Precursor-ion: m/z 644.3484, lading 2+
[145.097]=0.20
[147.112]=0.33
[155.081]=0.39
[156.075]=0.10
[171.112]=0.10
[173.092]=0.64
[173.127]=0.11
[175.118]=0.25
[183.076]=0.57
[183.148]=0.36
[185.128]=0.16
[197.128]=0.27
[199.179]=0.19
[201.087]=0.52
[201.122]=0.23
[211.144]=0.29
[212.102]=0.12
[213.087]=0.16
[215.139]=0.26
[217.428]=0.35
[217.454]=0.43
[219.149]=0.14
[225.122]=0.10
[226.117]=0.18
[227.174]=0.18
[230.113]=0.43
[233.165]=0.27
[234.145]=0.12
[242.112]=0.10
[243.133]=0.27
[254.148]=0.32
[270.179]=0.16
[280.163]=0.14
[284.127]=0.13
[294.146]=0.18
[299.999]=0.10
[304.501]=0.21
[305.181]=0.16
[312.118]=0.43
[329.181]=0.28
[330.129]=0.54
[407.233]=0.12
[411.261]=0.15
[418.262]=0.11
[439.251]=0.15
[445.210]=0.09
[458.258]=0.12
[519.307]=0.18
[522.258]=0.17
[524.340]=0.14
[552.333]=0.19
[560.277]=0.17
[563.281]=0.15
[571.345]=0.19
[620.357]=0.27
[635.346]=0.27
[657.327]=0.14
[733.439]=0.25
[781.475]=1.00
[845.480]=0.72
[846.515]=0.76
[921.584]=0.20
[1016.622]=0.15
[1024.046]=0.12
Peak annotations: y1 147.11, y2 294.15, y3 407.23, y4 522.26, y5 635.35, y7 845.48, b2 201.09, b3 330.13, y4-CH4SO 458.26, y5-CH4SO 571.35, y7-CH4SO 781.48, b2-H2O 183.08, b3-H2O 312.12, a2 173.09
Leading candidate: EAELPLLDLM[Oxidation]K
Probability correct: 0.99
Modified residues: oxidation on M10; Elemental formula: C57H98N12O19S; Monoisotopic mass: 1286.6792 Da; Intensity explained: 36%; Bond coverage: 8 of 10; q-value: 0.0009; Protein's organism: Homo sapiens; Precursor neutral mass: 1286.682 Da; Residues whose order the peaks leave open: E1-A2, P5-L6

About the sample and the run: Source species: Homo sapiens. Sample details: material: cells; extract: streptavidin pull-down of biotinylated proteins. Cleaved with trypsin. Spectrometer: Q Exactive HF. Fragments with a clear isotope pattern were recalculated as singly charged ions.